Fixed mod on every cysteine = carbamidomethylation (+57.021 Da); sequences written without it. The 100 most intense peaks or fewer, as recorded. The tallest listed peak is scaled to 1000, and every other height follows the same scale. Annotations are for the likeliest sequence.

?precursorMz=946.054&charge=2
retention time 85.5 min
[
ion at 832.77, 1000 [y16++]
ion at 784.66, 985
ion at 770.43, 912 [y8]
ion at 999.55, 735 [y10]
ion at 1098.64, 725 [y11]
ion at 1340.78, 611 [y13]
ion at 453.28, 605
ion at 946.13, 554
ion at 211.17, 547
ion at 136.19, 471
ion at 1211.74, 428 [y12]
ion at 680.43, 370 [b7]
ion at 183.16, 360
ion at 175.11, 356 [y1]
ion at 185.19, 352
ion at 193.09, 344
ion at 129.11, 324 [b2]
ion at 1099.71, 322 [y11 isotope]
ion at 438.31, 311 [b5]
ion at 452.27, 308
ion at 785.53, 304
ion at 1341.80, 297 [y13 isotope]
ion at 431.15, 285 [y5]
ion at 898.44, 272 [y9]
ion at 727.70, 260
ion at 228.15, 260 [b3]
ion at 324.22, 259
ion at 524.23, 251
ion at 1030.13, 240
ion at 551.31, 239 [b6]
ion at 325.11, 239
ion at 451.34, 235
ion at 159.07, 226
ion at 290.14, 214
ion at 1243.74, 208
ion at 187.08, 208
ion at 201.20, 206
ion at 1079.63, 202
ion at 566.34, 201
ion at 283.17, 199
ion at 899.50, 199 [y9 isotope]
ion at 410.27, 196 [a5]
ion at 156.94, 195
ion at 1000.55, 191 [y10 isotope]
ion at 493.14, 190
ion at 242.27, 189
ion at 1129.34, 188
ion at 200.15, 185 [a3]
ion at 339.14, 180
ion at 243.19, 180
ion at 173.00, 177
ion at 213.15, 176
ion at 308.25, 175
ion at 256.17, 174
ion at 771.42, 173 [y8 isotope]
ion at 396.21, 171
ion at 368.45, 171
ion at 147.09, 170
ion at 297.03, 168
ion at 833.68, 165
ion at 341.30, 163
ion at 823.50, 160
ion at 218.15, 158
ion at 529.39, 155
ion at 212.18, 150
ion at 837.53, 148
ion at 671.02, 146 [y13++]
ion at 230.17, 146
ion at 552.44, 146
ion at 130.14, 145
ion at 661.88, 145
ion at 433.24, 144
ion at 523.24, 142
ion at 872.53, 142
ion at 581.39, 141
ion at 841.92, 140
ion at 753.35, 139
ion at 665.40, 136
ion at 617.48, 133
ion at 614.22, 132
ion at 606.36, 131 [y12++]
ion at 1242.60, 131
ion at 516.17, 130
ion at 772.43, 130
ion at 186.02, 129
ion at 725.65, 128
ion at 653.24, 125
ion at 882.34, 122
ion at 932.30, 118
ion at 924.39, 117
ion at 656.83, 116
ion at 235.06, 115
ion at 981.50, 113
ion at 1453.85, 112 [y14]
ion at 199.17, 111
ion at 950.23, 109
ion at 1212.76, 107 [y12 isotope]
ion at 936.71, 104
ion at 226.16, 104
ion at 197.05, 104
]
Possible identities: {"AGVPLIEIVTKPIEGAGAR": "99%"}
Formula: C85H147N23O25 | Matched intensity: 37% | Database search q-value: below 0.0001 | Protein: Aspartyl/glutamyl-tRNA(Asn/Gln) amidotransferase subunit B (gatB, A0QUX1) | Species: Mycolicibacterium smegmatis | Neutral mass: 1890.093 Da

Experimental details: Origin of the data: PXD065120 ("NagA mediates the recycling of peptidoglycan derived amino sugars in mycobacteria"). Sample source (organism): Mycolicibacterium smegmatis. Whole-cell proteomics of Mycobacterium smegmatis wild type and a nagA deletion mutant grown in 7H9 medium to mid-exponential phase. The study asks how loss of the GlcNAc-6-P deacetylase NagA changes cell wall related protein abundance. Experimental condition: material: whole cells; medium: Middlebrook 7H9; time: mid-exponential phase (OD600 0.8); genotype: nagA deletion mutant. The protease here was trypsin. Acquisition was done on Orbitrap Fusion. Fragment tolerance: 0.5 m/z.